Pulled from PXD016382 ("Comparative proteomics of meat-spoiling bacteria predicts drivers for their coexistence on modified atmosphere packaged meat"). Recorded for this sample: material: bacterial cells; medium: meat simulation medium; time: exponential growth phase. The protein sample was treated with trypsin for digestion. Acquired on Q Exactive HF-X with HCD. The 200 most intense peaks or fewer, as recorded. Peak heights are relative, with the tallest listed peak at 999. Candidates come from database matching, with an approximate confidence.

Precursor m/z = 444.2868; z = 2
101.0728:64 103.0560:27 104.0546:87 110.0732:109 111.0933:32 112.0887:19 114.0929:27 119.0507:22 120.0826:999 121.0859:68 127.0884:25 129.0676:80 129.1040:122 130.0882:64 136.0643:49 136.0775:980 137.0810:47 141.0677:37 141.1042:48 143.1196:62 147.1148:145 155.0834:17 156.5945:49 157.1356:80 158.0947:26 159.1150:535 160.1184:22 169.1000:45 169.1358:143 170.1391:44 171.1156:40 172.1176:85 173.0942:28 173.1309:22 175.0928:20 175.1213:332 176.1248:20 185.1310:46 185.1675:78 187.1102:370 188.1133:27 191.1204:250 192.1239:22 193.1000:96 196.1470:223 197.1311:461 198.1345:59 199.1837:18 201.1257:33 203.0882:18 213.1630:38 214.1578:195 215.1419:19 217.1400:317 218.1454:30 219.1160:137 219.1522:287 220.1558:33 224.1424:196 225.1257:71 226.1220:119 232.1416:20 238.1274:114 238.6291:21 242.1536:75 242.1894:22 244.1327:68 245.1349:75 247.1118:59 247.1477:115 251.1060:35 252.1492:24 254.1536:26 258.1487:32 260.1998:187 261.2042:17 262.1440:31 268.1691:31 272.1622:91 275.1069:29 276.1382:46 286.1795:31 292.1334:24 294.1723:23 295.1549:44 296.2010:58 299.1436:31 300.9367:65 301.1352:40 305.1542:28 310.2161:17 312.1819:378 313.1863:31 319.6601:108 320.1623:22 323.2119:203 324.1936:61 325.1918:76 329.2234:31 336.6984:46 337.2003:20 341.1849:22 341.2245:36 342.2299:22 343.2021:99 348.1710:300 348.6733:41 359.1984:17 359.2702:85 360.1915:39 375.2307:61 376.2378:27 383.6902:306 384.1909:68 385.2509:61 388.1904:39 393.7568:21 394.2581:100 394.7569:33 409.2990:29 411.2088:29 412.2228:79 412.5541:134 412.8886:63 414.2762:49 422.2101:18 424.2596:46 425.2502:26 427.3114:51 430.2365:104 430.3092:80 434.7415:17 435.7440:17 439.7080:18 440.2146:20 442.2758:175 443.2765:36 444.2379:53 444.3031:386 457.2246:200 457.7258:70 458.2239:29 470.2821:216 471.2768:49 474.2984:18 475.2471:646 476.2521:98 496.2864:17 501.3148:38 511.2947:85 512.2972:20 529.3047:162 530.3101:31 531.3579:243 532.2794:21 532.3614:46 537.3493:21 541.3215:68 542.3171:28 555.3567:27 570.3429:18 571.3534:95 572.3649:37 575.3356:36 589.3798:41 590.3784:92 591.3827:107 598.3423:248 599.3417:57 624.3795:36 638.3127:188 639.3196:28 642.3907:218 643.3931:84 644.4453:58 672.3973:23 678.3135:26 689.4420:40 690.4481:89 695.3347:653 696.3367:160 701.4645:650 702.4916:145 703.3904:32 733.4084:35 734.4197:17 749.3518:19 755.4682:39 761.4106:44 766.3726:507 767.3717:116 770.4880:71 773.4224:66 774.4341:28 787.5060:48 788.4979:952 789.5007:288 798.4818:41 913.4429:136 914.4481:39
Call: VSGLTAVIK
Est. probability: 0.99
Chemical formula: C40H74N10O12
Calculated monoisotopic mass: 886.5488 Da
Precursor error: +11.6 ppm
Bond coverage: 8 of 8
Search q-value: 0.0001
Observed mass: 886.559 Da
Marked peaks: [(147.1148, "y1"), (260.1998, "y2"), (359.2702, "y3"), (430.3092, "y4"), (531.3579, "y5"), (644.4453, "y6"), (701.4645, "y7"), (788.4979, "y8"), (187.1102, "b2"), (244.1327, "b3"), (529.3047, "b6"), (129.1040, "y1-H2O"), (130.0882, "y1-NH3"), (242.1894, "y2-H2O"), (770.4880, "y8-H2O"), (169.1000, "b2-H2O"), (226.1220, "b3-H2O"), (511.2947, "b6-H2O"), (159.1150, "a2"), (254.1536, "internal-GLT-H2O"), (258.1487, "internal-SGL"), (268.1691, "internal-LTA-H2O"), (272.1622, "internal-GLT"), (286.1795, "internal-LTA"), (343.2021, "internal-GLTA"), (359.1984, "internal-SGLT"), (385.2509, "internal-LTAV"), (160.1184, "a2 13C"), (188.1133, "b2 13C"), (261.2042, "y2 13C"), (512.2972, "b6-H2O 13C"), (530.3101, "b6 13C"), (532.3614, "y5 13C"), (789.5007, "y8 13C")]